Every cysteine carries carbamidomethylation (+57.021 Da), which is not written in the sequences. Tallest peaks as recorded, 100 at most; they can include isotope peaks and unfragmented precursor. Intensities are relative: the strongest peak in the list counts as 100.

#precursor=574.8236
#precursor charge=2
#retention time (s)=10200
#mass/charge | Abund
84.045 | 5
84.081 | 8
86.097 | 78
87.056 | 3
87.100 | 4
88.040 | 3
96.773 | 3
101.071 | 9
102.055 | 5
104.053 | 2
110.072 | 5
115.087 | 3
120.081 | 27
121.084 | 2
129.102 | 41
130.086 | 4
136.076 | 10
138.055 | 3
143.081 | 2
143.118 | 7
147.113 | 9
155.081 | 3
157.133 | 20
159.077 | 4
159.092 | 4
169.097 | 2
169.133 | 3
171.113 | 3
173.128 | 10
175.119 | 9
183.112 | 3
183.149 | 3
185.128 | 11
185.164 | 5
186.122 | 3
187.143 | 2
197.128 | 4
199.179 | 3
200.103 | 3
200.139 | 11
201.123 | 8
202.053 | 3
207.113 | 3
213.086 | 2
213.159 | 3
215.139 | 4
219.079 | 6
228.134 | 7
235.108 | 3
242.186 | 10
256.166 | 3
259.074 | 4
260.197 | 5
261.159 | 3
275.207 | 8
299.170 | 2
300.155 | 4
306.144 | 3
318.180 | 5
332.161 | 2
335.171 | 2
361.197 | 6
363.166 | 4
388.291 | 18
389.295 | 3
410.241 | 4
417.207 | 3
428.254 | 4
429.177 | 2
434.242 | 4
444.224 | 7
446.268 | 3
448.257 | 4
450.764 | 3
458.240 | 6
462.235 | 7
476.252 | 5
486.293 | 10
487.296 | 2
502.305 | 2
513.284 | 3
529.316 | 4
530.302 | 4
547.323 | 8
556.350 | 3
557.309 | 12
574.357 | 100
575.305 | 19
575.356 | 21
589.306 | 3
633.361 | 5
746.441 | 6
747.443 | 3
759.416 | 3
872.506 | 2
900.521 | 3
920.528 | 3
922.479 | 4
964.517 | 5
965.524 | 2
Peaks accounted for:
y1 147.113
y2 260.197
y4 486.293
y5 633.361
y6 746.441
y8 964.517
b2 185.128
b3 256.166
y1-H2O 129.102
y1-NH3 130.086
y2-H2O 242.186
y8-CH4SO 900.521
y9-H2O++ 530.302
a2 157.133
internal IAM[Oxidation] 332.161
imm. E-H2O 84.045
imm. K-NH3 84.081
imm. L/I 86.097
imm. E 102.055
imm. M 104.053
imm. F 120.081
imm. L/I isotope 87.100
imm. F isotope 121.084
y4 isotope 487.296
y6 isotope 747.443
y8 isotope 965.524
Likeliest peptide: AIAM[Oxidation]IFPELK
P(correct): 99%
Next best: -
Molecular formula: C54H89N11O14S
Calculated mass: 1147.6311 Da
Error: +1.3 ppm
Matched intensity: 38%
Cleavages seen: 7 of 9
Measured neutral mass: 1147.633 Da
Residues whose order the peaks leave open: A1-I2, P7-E8

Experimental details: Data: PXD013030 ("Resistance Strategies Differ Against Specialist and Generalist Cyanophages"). Sample conditions: organism: Synechococcus; treatment: cyanophage infection. The proteins underwent trypsin digestion. Instrument and fragmentation method: Q Exactive, HCD.